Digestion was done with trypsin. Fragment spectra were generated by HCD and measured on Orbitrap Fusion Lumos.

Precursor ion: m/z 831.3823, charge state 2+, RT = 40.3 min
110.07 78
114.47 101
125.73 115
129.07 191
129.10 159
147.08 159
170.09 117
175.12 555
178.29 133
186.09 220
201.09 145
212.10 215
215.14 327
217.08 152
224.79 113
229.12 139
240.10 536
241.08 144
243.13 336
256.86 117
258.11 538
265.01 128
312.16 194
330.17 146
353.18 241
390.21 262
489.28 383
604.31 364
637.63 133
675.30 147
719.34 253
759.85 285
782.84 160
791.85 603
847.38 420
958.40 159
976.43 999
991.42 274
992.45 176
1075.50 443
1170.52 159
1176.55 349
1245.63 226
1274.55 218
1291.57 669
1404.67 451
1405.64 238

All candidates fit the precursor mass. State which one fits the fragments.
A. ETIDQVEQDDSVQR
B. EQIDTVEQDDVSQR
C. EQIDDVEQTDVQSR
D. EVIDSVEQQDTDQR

B. b and y ions with a match: 7 for A, 12 for B, 8 for C and 2 for D.

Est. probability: 0.99
Fragment matches:
175.12 y1
217.08 internal-DT
229.12 internal-ID
240.10 b2-H2O
241.08 b2-NH3
258.11 b2
312.16 internal-IDT-H2O
330.17 internal-IDT
353.18 b3-H2O
390.21 y3
489.28 y4
604.31 y5
719.34 y6
847.38 y7
976.43 y8
1075.50 y9
1176.55 y10
1274.55 y11-NH3
1291.57 y11
1404.67 y12